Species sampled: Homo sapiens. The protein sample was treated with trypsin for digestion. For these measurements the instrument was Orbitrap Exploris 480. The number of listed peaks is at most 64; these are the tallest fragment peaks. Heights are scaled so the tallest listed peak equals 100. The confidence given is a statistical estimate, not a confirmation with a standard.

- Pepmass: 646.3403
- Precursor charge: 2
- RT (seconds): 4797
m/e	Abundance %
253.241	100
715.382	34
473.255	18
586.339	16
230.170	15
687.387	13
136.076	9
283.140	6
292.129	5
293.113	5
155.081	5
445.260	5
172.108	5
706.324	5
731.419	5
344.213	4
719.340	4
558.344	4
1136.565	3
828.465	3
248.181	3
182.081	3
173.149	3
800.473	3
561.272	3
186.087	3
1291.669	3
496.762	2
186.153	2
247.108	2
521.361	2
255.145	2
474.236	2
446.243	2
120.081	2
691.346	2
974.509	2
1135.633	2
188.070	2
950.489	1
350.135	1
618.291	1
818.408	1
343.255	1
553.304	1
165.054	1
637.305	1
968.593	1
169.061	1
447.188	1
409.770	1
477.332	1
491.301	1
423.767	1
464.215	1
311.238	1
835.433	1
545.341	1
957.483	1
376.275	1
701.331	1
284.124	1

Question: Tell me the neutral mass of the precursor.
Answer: With 1.00728 as the proton mass, (m/z − 1.00728) × 2 = 1290.666 Da.

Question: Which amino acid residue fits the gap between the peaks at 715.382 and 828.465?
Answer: Difference 113.083, in line with leucine or isoleucine (L/I) (residue mass 113.084).

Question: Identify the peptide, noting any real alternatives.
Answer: [TMT6plex]-NELEIPGQY
Posterior probability: 99%

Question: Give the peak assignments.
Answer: {"immonium Y": 136.076, "y1": 182.081, "tag ion": 230.170, "int(PGQ)": 283.140, "y2-H2O": 292.129, "y2-NH3": 293.113, "b1": 344.213, "y3-NH3": 350.135, "a2": 445.260, "y4-NH3": 447.188, "y4": 464.215, "b2": 473.255, "a3": 558.344, "b3": 586.339, "a4": 687.387, "b4": 715.382, "a5": 800.473, "b5": 828.465, "precursor": 1291.669}

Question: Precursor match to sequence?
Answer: m/z calculated: 646.3402. Resulting error: +0.1 ppm.

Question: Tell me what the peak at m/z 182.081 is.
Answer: mz=182.081; ion=y1; description=the last residue (Y), charge 1+

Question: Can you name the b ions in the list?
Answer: b1, b2, b3, b4 and b5.